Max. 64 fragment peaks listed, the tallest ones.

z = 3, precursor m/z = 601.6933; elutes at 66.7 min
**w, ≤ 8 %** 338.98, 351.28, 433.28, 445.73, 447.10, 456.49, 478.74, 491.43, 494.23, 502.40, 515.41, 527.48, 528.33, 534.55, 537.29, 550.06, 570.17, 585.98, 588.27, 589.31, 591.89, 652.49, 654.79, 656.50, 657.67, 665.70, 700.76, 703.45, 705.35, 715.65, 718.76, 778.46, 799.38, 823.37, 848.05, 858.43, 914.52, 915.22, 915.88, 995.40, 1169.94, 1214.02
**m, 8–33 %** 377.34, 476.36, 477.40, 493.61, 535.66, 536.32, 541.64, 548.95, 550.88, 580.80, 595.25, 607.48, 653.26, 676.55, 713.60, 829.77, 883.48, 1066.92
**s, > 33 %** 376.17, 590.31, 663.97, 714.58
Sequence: [TMT6plex]-VLEEVDWLITK[TMT6plex]
Chance of being right: 0.99
Formula: C79[13C]8H141N15[15N]2O23
Theoretical neutral mass: 1802.0595 Da
Error: -0.8 ppm
Matched intensity: 51%
Backbone bonds with an ion: 6 of 10
Protein match: Fanconi anemia group I protein (FANCI, Q9NVI1)
Protein positions: 1095-1105
Taxon: Homo sapiens
Fragment annotation: b10++ = 714.58; y1 = 376.17; b9++ = 663.97; y3 = 590.31; y2 = 477.40; b8++ = 607.48; b7++ = 550.88; b7-H2O++ = 541.64; y1 isotope = 377.34; b6 = 914.52; y4 = 703.45; b5 = 799.38

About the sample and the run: Material from Homo sapiens was analysed. Conditions of this sample: material: cell line lysate. The peptides result from digestion with trypsin. The fragmentation method was CID, and the measurements were made on Orbitrap Fusion. Low-resolution MS/MS; allow 0.5 m/z on fragment masses.